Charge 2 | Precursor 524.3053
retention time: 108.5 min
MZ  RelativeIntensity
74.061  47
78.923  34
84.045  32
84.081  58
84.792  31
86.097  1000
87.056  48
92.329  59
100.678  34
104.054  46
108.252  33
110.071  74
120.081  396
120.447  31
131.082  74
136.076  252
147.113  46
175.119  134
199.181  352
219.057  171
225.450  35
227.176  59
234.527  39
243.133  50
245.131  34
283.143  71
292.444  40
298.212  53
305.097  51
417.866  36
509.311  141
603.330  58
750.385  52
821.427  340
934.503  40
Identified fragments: immonium L/I at 86.097, immonium F at 120.081, a2 at 199.181, y6 at 821.427, y1 at 175.119, b2 at 227.176, y4 at 603.330, b3 at 298.212, y5 at 750.385, int LE at 243.133, y7 at 934.503, immonium E-H2O at 84.045
Sequences that fit:
* LIAFWLER: almost certain, 99%
PTMs: none; Molecular formula: C52H78N12O11; Mass error: +4.5 ppm; Cleavages seen: 5 of 7; Source protein: Motile sperm domain-containing protein 2 (Mospd2, Q9CWP6); Location: 128-135

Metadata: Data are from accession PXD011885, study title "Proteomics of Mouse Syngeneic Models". The sample analysed here came from Mus musculus. Experimental condition: strain: 4T1; tumor type: breast cancer; extract: membrane-enriched fraction. Protein cleavage by trypsin. Instrument used: Q Exactive. Fragmentation used: HCD.